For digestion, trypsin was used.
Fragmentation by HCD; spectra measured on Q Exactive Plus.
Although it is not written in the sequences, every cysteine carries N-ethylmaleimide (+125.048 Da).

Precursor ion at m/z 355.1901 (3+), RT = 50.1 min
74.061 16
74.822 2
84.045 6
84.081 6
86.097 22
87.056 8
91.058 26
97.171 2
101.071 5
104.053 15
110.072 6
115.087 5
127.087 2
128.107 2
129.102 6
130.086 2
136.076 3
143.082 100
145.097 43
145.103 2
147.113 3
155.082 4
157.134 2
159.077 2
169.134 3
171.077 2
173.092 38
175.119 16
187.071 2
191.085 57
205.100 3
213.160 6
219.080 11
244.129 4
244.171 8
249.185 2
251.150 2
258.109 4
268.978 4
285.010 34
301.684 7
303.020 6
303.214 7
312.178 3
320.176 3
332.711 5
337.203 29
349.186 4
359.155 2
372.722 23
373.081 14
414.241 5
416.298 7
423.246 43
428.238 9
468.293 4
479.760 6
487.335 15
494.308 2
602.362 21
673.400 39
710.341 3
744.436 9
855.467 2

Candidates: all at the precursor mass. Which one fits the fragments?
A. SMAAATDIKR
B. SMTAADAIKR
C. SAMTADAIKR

Answer: B

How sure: 0.99
Marked peaks: 175.119 y1, 303.214 y2, 416.298 y3, 487.335 y4, 244.171 y4^2, 602.362 y5, 301.684 y5^2, 673.400 y6, 337.203 y6^2, 744.436 y7, 372.722 y7^2, 423.246 y8^2, 219.080 b2, 414.241 y8-H2O^2, 479.760 y9-H2O^2, 191.085 a2, 349.186 precursor-H2O^3, 115.087 internal AA-CO, 143.082 internal AA, 145.097 internal TA-CO, 155.082 internal TA-H2O, 159.077 internal AD-CO, 173.092 internal TA, 187.071 internal AD, 244.129 internal TAA, 258.109 internal AAD, 359.155 internal TAAD, 74.061 T immonium, 84.081 K-NH3 immonium, 86.097 L/I immonium, 104.053 M immonium